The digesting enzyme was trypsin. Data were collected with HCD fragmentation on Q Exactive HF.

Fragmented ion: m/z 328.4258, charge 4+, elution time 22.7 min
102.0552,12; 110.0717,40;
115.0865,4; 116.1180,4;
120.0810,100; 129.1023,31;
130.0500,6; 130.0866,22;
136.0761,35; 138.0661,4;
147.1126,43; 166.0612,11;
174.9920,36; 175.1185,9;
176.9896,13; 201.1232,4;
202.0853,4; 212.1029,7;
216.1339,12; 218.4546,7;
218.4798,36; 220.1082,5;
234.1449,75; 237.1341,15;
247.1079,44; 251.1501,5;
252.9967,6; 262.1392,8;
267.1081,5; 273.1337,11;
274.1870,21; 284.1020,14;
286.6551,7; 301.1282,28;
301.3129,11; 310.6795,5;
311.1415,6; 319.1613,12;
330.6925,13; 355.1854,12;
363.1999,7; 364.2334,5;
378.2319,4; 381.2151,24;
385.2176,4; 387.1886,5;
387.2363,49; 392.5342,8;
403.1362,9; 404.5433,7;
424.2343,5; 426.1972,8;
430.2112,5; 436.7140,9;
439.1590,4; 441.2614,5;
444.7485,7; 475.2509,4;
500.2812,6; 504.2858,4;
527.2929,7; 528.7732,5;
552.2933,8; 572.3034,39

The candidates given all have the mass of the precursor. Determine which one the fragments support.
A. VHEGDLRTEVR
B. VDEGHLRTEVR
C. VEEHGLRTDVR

The answer is VHEGDLRTEVR, option A. b and y ions matched in the spectrum: 8 for A, 6 for B and 3 for C.

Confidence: near certain, 99%
Peak labels: y6++ (387.2363), immonium H (110.0717), y2+ (274.1870), b2+ (237.1341), y5++ (330.6925), immonium E (102.0552), y1+ (175.1185), y7++ (444.7485), b4++ (212.1029), y10+++ (404.5433), y9-H2O++ (528.7732), y6-H2O++ (378.2319), y3-H2O+ (385.2176)